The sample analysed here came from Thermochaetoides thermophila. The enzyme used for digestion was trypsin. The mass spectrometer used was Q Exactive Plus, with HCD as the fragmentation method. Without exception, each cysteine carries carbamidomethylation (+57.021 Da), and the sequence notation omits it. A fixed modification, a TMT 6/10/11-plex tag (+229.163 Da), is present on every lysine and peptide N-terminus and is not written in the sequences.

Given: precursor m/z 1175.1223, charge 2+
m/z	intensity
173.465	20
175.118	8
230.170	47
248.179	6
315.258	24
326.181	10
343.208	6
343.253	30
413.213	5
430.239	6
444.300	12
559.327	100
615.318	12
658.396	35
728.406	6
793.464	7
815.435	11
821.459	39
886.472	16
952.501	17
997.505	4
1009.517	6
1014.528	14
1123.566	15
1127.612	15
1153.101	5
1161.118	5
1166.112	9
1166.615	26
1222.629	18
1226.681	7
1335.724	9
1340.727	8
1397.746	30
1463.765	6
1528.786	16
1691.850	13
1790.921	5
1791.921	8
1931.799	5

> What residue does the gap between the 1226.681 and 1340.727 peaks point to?
For a gap of 114.046, the match is asparagine (N), with residue mass 114.043.

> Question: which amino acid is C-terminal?
Arginine, R.

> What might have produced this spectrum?
ITDVYMGNVLQASIGQSPAR (99%)

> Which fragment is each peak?
b3 (559.327); whole tag (230.170); b5 (821.459); b4 (658.396); y14 (1397.746); b1 (343.253); precursor-NH3++ (1166.615); a1 (315.258); b9 (1222.629); b6 (952.501); y15 (1528.786); y9 (886.472); y11 (1127.612); b8 (1123.566); y10 (1014.528); y16 (1691.850); y6 (615.318); b2 (444.300); y8 (815.435); y3-NH3 (326.181); precursor-H2O++ (1166.112); b10 (1335.724); y17 M+1 (1791.921); y1 (175.118); y13 (1340.727); a5 (793.464); y12 (1226.681); b7 (1009.517); y4 (430.239); b11 (1463.765); y7 (728.406); y3 (343.208); y17 (1790.921); y4-NH3 (413.213); y10-NH3 (997.505)

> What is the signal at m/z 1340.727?
The peak at m/z 1340.727 is assigned to y13, which represents the last 13 residues (NVLQASIGQSPAR), charge 1+.

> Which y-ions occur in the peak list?
y1, y3, y4, y6, y7, y8, y9, y10, y11, y12, y13, y14, y15, y16 and y17.